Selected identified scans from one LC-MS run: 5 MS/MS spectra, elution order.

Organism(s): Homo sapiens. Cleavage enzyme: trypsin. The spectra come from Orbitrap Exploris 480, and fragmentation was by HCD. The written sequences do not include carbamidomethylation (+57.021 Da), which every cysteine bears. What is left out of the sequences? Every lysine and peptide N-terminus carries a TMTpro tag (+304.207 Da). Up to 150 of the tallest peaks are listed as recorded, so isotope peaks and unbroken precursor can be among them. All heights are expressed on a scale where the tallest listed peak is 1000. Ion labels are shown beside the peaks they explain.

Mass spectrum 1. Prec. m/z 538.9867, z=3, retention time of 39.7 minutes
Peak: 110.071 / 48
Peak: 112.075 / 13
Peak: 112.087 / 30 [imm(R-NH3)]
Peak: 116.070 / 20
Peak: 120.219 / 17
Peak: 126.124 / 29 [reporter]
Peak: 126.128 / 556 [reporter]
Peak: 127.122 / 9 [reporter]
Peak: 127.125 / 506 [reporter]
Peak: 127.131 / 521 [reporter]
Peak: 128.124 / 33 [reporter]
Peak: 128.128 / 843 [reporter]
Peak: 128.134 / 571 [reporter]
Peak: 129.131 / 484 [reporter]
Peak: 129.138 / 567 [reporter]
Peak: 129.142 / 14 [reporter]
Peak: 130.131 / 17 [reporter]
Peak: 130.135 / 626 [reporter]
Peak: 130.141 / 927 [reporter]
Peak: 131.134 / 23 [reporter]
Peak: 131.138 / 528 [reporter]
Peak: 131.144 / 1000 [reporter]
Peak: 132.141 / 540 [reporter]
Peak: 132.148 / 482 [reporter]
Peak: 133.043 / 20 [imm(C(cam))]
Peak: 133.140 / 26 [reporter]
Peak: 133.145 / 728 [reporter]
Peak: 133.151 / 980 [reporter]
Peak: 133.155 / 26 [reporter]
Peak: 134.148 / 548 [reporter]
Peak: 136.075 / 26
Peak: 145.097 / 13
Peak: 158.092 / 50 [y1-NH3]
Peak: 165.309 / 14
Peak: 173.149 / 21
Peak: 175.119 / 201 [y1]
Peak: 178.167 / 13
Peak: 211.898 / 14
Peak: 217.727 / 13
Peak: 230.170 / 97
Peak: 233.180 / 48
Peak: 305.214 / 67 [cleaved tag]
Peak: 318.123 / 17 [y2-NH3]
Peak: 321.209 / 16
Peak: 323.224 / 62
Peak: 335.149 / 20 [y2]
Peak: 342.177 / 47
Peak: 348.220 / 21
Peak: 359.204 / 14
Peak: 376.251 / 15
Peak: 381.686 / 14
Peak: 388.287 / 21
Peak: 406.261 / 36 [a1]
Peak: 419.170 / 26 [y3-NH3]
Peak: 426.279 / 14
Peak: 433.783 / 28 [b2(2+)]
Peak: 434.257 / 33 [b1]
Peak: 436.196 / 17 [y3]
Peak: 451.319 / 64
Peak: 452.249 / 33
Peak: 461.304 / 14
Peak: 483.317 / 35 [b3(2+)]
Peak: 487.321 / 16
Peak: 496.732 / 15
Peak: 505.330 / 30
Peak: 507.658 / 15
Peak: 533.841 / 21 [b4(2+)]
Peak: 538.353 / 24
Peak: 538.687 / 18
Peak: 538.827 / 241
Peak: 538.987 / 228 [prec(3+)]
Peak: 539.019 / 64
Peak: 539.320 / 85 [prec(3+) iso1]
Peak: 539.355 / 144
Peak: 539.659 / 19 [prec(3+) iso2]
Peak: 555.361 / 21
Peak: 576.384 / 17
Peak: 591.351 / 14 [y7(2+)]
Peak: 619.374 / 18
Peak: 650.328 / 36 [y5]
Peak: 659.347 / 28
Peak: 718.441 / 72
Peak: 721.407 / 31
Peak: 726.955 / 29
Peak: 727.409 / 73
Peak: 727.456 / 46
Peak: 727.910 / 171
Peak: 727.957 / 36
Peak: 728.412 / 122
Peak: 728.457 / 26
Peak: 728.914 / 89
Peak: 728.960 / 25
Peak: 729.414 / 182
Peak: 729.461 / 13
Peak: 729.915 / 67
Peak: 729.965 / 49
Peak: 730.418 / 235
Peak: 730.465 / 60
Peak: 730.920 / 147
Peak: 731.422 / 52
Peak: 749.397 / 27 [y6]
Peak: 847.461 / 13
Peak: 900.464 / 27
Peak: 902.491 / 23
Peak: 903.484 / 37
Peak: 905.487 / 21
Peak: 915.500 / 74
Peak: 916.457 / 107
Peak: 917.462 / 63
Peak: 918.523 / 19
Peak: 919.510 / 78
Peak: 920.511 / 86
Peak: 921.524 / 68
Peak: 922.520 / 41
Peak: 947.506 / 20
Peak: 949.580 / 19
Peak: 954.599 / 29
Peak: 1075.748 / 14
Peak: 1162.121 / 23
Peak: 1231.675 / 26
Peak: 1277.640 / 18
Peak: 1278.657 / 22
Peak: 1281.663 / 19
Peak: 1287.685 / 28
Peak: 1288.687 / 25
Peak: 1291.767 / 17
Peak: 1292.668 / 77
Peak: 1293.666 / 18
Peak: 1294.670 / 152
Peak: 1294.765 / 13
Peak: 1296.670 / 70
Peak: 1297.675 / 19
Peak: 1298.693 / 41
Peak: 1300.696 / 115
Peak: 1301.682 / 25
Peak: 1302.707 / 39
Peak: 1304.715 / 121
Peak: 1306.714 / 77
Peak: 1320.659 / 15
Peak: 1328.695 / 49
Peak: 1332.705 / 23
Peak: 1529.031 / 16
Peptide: EKVTITCR [90%]
Mods: only the fixed ones
Chemical formula: C57[13C]14H125N15[15N]4O20S
Precursor neutral mass: 1613.938 Da

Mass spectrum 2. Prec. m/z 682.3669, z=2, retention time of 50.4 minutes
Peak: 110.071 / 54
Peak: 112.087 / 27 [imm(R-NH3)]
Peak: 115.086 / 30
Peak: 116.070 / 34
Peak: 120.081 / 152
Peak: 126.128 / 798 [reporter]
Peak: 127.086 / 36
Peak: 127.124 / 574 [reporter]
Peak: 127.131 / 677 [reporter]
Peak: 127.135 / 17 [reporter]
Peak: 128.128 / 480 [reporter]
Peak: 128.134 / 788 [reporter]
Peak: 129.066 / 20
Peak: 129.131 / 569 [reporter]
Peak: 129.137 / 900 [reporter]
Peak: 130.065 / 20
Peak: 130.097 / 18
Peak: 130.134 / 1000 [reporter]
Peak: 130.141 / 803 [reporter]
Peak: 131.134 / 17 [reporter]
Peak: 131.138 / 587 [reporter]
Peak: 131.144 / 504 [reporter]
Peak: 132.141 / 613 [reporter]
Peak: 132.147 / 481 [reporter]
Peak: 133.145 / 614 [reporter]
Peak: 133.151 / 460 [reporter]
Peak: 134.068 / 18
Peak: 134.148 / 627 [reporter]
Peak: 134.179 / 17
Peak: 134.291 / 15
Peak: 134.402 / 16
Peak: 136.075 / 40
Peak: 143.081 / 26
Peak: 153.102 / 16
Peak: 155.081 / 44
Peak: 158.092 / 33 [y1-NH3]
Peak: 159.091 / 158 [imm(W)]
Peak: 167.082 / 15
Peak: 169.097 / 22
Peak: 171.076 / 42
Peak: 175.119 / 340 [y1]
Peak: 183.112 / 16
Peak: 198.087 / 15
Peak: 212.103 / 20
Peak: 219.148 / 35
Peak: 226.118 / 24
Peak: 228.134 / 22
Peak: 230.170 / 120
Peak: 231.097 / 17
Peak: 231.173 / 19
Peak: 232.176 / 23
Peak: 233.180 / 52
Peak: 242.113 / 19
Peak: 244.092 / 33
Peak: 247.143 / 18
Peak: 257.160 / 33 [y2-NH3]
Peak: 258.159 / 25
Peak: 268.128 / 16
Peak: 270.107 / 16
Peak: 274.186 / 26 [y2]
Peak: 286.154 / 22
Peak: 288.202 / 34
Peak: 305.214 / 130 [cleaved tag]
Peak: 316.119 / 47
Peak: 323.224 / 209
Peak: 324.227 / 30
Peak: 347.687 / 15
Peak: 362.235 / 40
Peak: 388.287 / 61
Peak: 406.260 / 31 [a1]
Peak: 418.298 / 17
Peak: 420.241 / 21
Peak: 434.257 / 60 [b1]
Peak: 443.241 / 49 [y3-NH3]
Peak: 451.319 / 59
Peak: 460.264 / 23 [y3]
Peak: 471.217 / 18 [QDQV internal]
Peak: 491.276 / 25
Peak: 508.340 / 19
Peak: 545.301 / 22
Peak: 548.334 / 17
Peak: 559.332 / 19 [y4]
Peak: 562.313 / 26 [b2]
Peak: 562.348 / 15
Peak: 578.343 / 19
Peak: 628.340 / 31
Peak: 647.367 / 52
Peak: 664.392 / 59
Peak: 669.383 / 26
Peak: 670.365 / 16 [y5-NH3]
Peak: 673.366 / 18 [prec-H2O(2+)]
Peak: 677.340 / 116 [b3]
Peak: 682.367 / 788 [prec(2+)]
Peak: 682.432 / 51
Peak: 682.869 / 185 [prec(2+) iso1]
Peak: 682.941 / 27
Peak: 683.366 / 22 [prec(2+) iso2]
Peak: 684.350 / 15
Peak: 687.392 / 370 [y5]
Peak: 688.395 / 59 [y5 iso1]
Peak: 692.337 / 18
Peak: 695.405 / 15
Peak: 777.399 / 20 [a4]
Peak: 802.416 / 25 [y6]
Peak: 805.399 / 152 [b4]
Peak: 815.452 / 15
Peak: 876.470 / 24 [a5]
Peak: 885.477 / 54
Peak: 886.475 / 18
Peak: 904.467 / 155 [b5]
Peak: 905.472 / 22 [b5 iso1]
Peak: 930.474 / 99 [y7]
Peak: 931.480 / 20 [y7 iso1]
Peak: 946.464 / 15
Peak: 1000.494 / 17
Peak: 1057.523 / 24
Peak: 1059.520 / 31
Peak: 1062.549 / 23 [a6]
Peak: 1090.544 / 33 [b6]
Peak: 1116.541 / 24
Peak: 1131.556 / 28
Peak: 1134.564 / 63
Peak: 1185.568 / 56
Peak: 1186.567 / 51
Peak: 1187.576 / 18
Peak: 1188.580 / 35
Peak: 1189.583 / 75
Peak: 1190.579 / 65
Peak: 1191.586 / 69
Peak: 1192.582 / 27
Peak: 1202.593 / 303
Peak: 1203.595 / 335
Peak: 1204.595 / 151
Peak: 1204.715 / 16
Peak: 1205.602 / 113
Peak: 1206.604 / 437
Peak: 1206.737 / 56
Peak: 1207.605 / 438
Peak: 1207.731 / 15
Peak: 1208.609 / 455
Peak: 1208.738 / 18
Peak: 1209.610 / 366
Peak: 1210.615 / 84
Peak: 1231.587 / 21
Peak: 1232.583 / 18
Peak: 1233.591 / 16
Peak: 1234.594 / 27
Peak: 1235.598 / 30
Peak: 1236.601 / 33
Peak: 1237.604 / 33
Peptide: EQDQVWVR [99%]
Mods: only the fixed ones
Chemical formula: C54[13C]7H95N15[15N]2O18
Precursor neutral mass: 1362.719 Da

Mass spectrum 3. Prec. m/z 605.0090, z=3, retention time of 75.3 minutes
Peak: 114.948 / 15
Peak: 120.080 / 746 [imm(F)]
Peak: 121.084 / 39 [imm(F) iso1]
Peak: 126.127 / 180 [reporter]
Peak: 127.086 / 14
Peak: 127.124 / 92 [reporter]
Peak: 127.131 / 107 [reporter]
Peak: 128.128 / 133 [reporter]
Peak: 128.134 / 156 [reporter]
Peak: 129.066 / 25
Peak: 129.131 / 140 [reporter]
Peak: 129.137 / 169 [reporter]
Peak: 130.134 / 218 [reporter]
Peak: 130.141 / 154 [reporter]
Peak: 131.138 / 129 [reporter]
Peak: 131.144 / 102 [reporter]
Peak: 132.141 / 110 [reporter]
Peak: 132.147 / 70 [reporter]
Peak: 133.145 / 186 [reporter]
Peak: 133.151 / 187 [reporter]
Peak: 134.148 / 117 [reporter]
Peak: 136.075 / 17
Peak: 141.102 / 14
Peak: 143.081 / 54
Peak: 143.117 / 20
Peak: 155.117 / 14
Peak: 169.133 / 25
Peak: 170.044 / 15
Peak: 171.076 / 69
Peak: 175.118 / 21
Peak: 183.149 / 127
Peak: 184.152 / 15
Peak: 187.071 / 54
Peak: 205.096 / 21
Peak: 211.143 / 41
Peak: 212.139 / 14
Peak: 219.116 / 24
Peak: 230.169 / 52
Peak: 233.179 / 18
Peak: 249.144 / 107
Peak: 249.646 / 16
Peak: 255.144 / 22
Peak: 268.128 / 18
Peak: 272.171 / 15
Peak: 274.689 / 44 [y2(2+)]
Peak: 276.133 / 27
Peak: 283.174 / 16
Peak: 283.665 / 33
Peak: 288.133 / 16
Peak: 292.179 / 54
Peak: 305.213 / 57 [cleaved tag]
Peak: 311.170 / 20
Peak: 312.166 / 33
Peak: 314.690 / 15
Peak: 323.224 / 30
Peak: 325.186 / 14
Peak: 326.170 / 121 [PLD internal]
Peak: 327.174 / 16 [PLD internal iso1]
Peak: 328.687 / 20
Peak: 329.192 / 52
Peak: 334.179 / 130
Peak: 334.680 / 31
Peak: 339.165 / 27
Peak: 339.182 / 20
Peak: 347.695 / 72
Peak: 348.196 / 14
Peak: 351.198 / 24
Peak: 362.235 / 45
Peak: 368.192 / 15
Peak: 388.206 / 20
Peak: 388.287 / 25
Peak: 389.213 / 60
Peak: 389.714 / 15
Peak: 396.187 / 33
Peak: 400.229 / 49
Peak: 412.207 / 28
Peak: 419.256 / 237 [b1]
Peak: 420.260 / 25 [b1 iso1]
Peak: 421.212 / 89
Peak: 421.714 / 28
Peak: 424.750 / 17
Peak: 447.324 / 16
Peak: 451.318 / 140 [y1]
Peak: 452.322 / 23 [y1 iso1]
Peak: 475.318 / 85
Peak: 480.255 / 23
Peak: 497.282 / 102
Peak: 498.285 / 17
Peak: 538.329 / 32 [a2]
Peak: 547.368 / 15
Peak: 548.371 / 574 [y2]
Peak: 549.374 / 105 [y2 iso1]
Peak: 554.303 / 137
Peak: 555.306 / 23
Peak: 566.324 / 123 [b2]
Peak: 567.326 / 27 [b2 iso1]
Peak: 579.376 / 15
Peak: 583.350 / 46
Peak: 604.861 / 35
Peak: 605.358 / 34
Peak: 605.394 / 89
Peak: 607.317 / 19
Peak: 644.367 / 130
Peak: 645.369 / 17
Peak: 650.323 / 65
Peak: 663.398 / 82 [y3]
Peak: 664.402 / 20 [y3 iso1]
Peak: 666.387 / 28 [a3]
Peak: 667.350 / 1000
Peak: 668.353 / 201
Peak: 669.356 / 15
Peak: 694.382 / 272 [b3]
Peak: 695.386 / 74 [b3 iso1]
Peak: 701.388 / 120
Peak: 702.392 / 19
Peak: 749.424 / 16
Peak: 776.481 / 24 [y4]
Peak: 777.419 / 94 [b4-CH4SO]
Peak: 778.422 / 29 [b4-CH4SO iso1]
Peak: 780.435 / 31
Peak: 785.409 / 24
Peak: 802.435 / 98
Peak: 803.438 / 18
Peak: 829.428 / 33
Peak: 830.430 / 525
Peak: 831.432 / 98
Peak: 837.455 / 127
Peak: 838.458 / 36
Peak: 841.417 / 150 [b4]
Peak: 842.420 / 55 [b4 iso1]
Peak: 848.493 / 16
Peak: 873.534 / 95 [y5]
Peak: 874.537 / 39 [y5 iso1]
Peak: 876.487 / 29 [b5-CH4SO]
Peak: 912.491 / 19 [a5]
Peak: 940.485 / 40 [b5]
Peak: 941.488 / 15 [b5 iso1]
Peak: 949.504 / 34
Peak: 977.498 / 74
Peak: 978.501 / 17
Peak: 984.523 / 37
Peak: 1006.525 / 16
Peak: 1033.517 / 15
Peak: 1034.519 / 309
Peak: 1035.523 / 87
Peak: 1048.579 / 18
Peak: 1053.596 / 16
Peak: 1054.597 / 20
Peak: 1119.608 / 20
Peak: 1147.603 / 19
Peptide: NFQM[+15.9949]VPLDPK [99%]
Mods: oxidation on M4
Chemical formula: C70[13C]14H135N15[15N]4O22S
Precursor neutral mass: 1812.005 Da

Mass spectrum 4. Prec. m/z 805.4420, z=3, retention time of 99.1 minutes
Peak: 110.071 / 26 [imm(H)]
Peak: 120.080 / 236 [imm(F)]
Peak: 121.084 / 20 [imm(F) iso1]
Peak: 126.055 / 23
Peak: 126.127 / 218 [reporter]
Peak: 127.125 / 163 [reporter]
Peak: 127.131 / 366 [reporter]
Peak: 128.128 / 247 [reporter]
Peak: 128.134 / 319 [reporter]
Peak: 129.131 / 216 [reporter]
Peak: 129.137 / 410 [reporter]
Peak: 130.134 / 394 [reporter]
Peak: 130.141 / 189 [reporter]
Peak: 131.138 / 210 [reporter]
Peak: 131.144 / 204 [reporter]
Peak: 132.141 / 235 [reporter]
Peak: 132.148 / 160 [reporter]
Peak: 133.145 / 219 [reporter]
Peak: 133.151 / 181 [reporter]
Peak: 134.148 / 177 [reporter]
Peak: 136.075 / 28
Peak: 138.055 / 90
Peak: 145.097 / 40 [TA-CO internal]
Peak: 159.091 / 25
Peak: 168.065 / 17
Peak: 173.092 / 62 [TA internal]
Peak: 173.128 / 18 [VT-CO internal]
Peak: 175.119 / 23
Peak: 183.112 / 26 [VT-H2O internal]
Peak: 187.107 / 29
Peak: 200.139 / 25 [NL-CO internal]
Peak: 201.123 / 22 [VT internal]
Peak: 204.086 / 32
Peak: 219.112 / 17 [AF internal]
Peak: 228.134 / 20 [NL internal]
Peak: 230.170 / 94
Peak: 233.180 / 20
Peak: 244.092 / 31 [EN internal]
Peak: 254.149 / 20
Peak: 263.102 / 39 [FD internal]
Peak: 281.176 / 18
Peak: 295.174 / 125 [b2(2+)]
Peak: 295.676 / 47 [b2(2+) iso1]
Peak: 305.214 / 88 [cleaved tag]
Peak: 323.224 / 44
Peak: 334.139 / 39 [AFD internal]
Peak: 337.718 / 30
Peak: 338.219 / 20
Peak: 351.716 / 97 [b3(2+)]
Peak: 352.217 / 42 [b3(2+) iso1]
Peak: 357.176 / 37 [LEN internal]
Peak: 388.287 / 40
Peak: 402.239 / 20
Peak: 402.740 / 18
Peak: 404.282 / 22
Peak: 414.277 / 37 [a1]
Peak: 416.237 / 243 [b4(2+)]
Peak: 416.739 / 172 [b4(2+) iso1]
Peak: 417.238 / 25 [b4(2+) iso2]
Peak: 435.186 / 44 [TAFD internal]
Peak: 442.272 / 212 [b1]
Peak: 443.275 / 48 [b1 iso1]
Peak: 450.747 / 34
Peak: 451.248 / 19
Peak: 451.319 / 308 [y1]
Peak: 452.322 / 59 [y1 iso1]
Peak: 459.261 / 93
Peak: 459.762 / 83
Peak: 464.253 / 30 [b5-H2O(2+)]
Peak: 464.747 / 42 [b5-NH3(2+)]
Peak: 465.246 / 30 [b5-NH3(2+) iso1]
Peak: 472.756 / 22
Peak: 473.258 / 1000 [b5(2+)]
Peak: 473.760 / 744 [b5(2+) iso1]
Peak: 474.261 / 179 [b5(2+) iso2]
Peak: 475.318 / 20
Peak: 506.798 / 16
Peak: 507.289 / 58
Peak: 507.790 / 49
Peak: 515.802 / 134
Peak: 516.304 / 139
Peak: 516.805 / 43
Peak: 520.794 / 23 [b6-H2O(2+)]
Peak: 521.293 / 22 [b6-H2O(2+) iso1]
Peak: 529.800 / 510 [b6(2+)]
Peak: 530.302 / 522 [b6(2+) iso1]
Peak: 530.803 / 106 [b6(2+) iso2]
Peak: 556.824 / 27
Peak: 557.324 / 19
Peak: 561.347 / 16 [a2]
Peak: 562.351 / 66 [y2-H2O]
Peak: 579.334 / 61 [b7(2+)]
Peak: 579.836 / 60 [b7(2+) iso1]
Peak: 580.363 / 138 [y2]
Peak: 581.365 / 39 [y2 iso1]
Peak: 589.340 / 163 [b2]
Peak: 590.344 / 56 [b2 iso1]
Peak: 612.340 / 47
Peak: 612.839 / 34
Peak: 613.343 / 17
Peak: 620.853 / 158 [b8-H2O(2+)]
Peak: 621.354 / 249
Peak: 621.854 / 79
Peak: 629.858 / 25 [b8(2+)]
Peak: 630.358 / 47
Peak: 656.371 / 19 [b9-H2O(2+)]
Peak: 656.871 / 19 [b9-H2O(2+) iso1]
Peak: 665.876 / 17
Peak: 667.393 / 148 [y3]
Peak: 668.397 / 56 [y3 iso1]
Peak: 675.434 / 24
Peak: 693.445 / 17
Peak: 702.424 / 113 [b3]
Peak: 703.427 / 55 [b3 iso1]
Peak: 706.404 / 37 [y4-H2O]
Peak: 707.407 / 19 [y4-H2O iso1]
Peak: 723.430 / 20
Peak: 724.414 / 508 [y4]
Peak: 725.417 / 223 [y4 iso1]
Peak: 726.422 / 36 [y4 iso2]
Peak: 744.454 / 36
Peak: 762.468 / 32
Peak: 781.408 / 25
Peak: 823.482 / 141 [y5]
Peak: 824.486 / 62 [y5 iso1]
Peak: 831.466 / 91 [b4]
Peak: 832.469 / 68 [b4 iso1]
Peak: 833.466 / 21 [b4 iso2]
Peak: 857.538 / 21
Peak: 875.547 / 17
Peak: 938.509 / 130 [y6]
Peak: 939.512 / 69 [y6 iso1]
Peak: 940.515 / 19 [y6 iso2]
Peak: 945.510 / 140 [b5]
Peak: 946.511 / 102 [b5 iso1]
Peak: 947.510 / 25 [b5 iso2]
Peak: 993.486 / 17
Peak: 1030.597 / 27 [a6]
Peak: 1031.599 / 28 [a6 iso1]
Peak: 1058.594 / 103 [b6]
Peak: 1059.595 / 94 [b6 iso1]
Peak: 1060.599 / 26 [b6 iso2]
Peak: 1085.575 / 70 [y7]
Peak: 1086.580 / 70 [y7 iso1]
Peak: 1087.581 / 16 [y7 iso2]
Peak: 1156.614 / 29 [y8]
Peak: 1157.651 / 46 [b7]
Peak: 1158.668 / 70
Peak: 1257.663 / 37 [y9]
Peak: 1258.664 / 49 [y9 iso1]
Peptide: HFLENLVTAFDVGSEK [99%]
Mods: only the fixed ones
Chemical formula: C98[13C]14H174N22[15N]4O32
Precursor neutral mass: 2413.304 Da

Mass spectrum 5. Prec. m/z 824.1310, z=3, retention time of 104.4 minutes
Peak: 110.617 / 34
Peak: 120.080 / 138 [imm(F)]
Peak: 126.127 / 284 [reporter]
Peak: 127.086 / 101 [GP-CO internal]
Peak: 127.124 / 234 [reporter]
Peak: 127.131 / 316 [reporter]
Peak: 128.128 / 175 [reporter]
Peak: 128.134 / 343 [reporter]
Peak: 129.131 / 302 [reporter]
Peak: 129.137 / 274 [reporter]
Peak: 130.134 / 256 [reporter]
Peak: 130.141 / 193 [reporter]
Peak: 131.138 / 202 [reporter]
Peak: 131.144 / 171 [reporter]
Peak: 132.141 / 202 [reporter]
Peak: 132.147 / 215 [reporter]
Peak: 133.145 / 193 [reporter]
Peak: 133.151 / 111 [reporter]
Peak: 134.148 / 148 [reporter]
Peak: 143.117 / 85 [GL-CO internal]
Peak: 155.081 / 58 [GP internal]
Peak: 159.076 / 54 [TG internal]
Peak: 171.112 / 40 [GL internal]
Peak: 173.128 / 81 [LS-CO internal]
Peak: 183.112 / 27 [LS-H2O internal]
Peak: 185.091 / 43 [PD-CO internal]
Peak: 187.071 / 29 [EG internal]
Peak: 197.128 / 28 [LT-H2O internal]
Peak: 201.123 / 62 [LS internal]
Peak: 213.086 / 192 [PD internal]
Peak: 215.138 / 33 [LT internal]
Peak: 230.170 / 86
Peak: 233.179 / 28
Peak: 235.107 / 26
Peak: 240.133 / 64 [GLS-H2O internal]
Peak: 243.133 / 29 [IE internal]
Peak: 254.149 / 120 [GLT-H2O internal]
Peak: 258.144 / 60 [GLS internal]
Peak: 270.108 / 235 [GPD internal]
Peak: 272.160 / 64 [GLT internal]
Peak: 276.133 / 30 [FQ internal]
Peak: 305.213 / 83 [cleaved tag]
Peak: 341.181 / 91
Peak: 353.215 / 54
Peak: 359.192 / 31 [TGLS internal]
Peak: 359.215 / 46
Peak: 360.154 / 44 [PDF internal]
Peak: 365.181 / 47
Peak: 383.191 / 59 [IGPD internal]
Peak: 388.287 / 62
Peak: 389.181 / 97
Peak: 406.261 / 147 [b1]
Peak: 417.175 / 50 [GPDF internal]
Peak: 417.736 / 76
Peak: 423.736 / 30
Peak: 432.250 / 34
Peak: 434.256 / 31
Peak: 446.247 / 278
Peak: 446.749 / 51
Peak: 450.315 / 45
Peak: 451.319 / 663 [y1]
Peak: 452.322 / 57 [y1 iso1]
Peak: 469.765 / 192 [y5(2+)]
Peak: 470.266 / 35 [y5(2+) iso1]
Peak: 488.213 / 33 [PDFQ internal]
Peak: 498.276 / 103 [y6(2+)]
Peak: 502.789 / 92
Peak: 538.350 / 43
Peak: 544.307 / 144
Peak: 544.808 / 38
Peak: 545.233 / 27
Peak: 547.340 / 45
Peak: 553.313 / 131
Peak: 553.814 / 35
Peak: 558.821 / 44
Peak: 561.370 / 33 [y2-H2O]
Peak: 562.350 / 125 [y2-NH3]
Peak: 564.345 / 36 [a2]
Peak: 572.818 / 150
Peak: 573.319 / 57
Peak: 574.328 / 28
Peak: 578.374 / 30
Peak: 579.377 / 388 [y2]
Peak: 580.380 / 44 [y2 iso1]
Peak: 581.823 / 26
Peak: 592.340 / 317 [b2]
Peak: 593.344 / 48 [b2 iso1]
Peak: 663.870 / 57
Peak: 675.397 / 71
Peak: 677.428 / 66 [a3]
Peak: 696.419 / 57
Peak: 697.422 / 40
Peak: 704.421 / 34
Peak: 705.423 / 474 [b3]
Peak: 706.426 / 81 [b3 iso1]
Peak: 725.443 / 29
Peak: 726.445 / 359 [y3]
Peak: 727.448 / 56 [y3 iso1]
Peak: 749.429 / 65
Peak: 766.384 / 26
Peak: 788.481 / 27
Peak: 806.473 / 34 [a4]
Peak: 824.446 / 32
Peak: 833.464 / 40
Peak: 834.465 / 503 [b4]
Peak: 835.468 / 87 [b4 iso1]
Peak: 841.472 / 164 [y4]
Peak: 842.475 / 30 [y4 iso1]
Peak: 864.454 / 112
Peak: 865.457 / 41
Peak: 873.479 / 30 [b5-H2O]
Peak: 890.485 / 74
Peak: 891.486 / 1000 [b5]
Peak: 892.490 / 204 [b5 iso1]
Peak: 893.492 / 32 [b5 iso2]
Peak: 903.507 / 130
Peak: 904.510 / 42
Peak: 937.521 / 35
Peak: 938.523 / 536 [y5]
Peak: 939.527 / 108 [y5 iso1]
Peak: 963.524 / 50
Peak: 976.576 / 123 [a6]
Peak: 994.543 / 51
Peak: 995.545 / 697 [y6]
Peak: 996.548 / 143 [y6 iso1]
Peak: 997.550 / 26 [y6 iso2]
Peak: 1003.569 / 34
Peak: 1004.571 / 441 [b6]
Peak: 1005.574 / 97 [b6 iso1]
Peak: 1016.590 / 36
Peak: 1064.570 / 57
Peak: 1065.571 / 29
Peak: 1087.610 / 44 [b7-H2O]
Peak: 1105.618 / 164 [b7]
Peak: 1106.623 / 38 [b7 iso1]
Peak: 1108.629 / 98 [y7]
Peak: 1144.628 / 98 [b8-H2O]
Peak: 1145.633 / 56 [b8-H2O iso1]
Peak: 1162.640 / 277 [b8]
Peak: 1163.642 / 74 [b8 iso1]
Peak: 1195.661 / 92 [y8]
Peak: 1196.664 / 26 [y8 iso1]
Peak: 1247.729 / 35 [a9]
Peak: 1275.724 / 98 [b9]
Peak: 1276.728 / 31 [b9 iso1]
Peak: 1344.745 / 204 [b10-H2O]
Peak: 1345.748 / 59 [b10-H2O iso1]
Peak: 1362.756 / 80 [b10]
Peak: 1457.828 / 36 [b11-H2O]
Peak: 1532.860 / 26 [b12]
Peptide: TWIEGLTGLSIGPDFQK [99%]
Mods: only the fixed ones
Chemical formula: C102[13C]14H182N22[15N]4O32
Precursor neutral mass: 2469.371 Da